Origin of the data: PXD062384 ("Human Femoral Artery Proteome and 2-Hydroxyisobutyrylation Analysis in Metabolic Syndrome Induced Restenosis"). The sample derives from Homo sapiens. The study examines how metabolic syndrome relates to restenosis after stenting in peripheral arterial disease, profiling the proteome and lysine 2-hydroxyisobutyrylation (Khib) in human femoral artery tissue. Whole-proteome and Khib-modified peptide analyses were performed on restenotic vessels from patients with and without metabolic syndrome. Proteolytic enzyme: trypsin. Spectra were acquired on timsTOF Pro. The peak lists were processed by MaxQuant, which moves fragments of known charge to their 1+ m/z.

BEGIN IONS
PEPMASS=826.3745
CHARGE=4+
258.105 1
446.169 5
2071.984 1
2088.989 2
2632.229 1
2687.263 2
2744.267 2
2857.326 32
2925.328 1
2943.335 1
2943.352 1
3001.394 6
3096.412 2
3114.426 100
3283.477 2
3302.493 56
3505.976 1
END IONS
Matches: unidentified
Precursor neutral mass: 3301.469 Da